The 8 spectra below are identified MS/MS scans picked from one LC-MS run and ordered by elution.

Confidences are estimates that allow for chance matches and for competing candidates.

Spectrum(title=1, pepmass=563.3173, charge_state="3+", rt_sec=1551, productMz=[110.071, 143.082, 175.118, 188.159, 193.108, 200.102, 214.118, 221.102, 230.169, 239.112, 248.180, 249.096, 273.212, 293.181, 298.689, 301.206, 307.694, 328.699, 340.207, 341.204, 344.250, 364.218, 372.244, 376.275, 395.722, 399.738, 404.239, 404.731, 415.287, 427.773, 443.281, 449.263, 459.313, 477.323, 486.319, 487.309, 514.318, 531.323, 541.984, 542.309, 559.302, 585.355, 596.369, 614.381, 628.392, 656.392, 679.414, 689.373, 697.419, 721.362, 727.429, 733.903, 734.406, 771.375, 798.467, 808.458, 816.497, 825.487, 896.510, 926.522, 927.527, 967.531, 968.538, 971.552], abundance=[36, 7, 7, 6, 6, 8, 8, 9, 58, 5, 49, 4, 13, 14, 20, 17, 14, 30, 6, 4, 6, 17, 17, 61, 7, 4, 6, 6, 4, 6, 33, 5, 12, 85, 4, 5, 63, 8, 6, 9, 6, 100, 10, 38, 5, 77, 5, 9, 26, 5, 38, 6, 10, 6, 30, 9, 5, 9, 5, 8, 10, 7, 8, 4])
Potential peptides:
* [+229.1629]-AAAAAAAAQM[+15.9949]HTK[+229.1629] at M+1 (almost certain, 99%)
Molecular formula: C66[13C]8H125N19[15N]2O21S
Identified fragments: 585.36 is b5+, 477.32 is y2+, 656.39 is b6+, 514.32 is b4+, 376.28 is y1+, 230.17 is whole tag, 614.38 is y3+, 727.43 is b7+, 110.07 is imm H, 443.28 is b3+, 798.47 is b8+, 697.42 is y4-CH4SO+, 298.69 is y3-H2O++, 301.21 is b1+, 372.24 is b2+, 307.69 is y3++, 273.21 is a1+, 459.31 is y2-H2O+, 596.37 is y3-H2O+, 927.53 is b9+ iso1, 221.10 is internal-HT-H2O, 200.10 is internal-AQ, 926.52 is b9+, 214.12 is internal-AAA, 143.08 is internal-AA, 344.25 is a2+, 896.51 is y6-CH4SO+, 239.11 is internal-HT, 486.32 is a4+, 415.29 is a3+

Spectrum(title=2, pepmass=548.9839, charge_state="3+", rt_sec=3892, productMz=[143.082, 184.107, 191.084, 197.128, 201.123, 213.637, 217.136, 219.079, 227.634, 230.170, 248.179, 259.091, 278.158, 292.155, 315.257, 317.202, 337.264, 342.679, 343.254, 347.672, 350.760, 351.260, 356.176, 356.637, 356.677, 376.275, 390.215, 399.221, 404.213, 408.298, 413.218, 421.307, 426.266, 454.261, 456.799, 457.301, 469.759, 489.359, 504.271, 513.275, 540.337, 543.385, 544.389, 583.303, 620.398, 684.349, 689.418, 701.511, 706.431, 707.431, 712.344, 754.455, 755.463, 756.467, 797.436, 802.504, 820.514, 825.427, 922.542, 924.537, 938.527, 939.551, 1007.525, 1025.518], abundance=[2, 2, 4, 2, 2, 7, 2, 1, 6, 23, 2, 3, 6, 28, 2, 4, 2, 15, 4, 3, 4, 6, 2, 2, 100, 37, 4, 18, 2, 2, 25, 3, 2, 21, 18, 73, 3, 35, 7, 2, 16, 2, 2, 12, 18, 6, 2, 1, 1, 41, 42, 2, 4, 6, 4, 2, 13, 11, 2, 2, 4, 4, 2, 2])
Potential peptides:
* [+229.1629]-SHEEILSMLK[+229.1629] (almost certain, 99%)
Molecular formula: C67[13C]8H127N15[15N]2O21S
Identified fragments: 356.68 is b4++, 712.34 is b4+, 707.43 is y4+, 376.28 is y1+, 489.36 is y2+, 292.16 is b3++, 413.22 is b5++, 230.17 is whole tag, 454.26 is b2+, 620.40 is y3+, 820.51 is y5+, 583.30 is b3+, 825.43 is b5+, 504.27 is b7-H2O++, 227.63 is b2++, 684.35 is a4+, 191.08 is internal-SM-CO, 797.44 is a5+, 317.20 is b1+, 347.67 is b4-H2O++, 469.76 is b6++, 259.09 is internal-EE, 426.27 is a2+, 201.12 is internal-LS, 689.42 is y4-H2O+, 404.21 is b5-H2O++, 513.28 is b7++, 802.50 is y5-H2O+, 219.08 is internal-SM

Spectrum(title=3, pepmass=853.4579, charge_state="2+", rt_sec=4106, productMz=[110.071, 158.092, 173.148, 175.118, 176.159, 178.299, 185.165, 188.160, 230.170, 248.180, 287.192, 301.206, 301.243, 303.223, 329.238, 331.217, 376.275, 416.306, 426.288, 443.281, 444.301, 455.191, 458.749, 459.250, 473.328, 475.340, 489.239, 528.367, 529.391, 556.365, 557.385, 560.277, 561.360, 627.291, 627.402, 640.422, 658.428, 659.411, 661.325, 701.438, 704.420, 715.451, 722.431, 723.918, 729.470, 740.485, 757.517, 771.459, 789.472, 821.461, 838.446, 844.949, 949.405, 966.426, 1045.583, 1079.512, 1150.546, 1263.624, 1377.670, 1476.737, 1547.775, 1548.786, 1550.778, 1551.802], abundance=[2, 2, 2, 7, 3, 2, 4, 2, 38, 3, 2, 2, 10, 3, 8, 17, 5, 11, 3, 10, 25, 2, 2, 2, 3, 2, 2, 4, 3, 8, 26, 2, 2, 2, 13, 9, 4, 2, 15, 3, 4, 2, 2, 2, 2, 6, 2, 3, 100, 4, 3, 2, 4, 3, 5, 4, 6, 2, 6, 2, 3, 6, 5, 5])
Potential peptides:
* [+229.1629]-VNLAIW[+3.9949]DTAGQER (highly likely, 90%)
Molecular formula: C71[13C]4H121N20[15N]O24
Identified fragments: 230.17 is whole tag, 661.33 is y6+, 627.40 is b4+, 301.24 is a1+, 443.28 is b2+, 556.37 is b3+, 329.24 is b1+, 175.12 is y1+, 1377.67 is y12+, 740.49 is b5+, 1150.55 is y10+, 1045.58 is b7+, 528.37 is a3+, 1079.51 is y9+, 949.41 is y8-NH3+, 966.43 is y8+, 560.28 is y5+, 844.95 is parent-NH3++, 1263.62 is y11+, 158.09 is y1-NH3+, 489.24 is y4+

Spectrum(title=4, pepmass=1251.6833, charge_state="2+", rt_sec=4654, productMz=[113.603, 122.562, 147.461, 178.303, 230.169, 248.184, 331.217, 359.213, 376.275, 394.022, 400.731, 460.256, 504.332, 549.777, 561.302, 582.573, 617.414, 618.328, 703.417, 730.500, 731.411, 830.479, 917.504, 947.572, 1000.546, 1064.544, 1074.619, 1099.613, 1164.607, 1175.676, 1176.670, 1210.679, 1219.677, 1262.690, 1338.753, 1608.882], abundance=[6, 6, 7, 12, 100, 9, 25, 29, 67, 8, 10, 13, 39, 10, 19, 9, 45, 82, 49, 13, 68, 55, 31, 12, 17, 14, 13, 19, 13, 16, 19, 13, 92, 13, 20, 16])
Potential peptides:
* [+229.1629]-ETTGIVSM[+15.9949]VYTQSEILQK[+229.1629] at M+1 (almost certain, 99%)
Molecular formula: C104[13C]8H187N23[15N]2O36S
Identified fragments: 230.17 is whole tag, 618.33 is b4+, 731.41 is b5+, 376.28 is y1+, 830.48 is b6+, 703.42 is a5+, 617.41 is y3+, 504.33 is y2+, 917.50 is b7+, 359.21 is b1+, 331.22 is a1+, 1338.75 is y9+, 1176.67 is y8+ iso1, 561.30 is b3+, 1099.61 is b9-CH4SO+, 1000.55 is b8-CH4SO+, 1175.68 is y8+, 1064.54 is b8+, 460.26 is b2+, 730.50 is y4+, 1074.62 is y7+

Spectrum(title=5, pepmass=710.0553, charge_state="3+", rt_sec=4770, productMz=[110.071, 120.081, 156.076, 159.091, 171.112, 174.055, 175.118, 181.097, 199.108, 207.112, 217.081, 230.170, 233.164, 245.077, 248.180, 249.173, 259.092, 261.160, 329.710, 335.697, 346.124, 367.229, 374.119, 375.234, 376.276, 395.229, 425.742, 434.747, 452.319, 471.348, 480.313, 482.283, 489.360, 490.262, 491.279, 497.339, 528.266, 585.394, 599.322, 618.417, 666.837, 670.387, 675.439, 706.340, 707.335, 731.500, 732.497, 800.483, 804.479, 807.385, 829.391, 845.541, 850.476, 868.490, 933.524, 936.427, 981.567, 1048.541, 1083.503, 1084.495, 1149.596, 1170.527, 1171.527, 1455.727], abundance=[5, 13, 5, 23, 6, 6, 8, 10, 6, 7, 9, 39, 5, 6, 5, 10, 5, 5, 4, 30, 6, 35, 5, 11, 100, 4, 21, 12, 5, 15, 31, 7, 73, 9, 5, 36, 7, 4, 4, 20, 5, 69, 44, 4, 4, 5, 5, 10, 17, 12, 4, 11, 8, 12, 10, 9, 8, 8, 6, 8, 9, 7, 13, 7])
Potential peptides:
* K[+229.1629]LFIGGLSFETTDDSLR (highly likely, 90%)
Molecular formula: C93[13C]4H155N22[15N]O30
Identified fragments: 230.17 is whole tag, 618.42 is b3+, 471.35 is b2+, 120.08 is imm F, 807.39 is y7+, 375.23 is y3+, 845.54 is b6+, 936.43 is y8+, 490.26 is y4+, 175.12 is y1+, 1170.53 is y10+, 1083.50 is y9+, 731.50 is b4+, 706.34 is y6+

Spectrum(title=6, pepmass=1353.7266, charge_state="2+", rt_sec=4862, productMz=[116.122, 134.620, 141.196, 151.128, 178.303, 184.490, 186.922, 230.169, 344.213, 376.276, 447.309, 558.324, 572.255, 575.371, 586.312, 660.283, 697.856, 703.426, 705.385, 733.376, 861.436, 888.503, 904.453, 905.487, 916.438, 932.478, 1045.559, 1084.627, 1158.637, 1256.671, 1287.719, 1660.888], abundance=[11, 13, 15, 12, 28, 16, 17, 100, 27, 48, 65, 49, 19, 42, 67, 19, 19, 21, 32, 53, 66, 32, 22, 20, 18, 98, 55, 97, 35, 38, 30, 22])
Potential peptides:
* [+229.1629]-NNQFQALLQYGDPVNAQQAK[+229.1629] at M+1 (almost certain, 99%)
Molecular formula: C114[13C]8H191N31[15N]2O36
Identified fragments: 230.17 is whole tag, 932.48 is b6+, 1084.63 is y8+, 586.31 is b3+, 861.44 is b5+, 447.31 is y2+, 1045.56 is b7+, 733.38 is b4+, 558.32 is a3+, 376.28 is y1+, 575.37 is y3+, 1256.67 is y10+, 1158.64 is b8+, 888.50 is y6+, 705.39 is a4+, 344.21 is b1+, 1660.89 is y13+, 703.43 is y4+

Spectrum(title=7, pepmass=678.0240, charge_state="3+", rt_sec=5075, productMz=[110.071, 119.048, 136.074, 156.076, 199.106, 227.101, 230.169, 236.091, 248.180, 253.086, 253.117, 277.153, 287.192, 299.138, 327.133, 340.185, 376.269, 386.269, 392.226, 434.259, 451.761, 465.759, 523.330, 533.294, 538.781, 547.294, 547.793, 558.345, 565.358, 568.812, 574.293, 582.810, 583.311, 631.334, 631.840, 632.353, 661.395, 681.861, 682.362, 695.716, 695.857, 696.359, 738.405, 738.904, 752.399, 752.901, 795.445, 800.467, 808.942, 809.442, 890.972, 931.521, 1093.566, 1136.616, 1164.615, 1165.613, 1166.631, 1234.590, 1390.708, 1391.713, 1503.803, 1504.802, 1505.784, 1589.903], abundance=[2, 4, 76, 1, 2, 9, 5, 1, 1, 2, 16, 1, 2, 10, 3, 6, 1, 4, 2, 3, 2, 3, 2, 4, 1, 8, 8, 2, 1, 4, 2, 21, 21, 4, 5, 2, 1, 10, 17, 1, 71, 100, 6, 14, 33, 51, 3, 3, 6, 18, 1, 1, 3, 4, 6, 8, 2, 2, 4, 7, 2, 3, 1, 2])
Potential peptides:
* [+229.1629]-RHPYFYAPELLYYA (almost certain, 99%)
Molecular formula: C98[13C]4H139N20[15N]O23
Identified fragments: 696.36 is b9++ iso1, 136.07 is imm Y, 695.86 is b9++, 752.90 is b10++ iso1, 752.40 is b10++, 583.31 is b7++ iso1, 582.81 is b7++, 253.12 is y2+, 299.14 is internal-YY-CO, 227.10 is internal-PE, 547.79 is b6++ iso1, 547.29 is b6++, 1165.61 is b7+ iso1, 1391.71 is b9+ iso1, 808.94 is b11++, 340.19 is internal-PEL, 1164.62 is b7+, 230.17 is whole tag, 631.84 is b8++ iso1, 1390.71 is b9+, 386.27 is b1+, 631.33 is b8++, 1136.62 is a7+, 1093.57 is b6+, 465.76 is b5++, 327.13 is internal-YY, 523.33 is b2+, 199.11 is internal-PE-CO, 392.23 is b4++, 110.07 is imm H, 574.29 is b7-NH3++, 1503.80 is b10+, 277.15 is internal-LY, 538.78 is b6-NH3++

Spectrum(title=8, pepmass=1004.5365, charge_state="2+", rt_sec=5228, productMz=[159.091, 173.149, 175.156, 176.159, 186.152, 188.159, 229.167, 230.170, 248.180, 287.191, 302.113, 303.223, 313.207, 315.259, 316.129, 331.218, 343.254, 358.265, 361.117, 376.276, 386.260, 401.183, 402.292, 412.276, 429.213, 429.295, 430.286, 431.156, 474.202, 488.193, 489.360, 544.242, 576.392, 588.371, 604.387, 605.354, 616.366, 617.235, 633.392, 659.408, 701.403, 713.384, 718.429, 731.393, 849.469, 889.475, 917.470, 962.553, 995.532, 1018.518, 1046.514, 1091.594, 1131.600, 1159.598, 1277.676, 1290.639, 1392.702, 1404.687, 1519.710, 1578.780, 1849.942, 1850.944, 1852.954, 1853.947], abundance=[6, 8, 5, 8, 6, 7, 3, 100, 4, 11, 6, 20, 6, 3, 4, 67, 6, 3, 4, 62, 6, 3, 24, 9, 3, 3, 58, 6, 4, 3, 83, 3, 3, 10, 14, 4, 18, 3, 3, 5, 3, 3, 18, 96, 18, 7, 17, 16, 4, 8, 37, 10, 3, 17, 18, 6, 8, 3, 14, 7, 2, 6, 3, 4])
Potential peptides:
* [+229.1629]-TVWDWELMNDIK[+229.1629] (almost certain, 99%)
Molecular formula: C87[13C]8H144N18[15N]2O25S
Identified fragments: 230.17 is whole tag, 731.39 is b4+, 489.36 is y2+, 331.22 is b1+, 376.28 is y1+, 430.29 is b2+, 1046.51 is b6+, 402.29 is a2+, 303.22 is a1+, 718.43 is y4+, 849.47 is y5+, 1277.68 is y8+, 616.37 is b3+, 1159.60 is b7+, 917.47 is b5+, 962.55 is y6+, 604.39 is y3+, 1519.71 is b10+, 588.37 is a3+, 1091.59 is y7+, 412.28 is b2-H2O+, 1392.70 is y9+, 1018.52 is a6+, 889.48 is a5+, 1578.78 is y10+, 1290.64 is b8+, 302.11 is internal-WD, 431.16 is internal-DWE, 159.09 is imm W, 316.13 is internal-WE, 995.53 is parent-H2O++, 361.12 is internal-MND, 474.20 is internal-LMND, 358.27 is y1-H2O+, 401.18 is internal-VWD, 544.24 is internal-DWEL, 1131.60 is a7+, 701.40 is y4-NH3+, 1404.69 is b9+, 617.24 is internal-WDWE, 713.38 is b4-H2O+, 488.19 is internal-WDW, 429.21 is internal-WEL

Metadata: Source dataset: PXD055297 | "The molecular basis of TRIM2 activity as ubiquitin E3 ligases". The study covers Homo sapiens and Mus musculus. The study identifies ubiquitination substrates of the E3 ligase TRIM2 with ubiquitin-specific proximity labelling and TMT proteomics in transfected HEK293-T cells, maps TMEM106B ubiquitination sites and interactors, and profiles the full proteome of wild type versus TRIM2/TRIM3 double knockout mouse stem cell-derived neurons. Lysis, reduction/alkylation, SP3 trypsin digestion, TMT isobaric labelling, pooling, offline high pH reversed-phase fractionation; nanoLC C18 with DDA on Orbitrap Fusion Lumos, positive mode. The sample: method: TMT isobaric labelling, high pH reversed-phase fractionation, nanoLC-MS/MS DDA; fraction: fraction 3. The peptides come from proteins digested with trypsin. Fragmentation was carried out by HCD.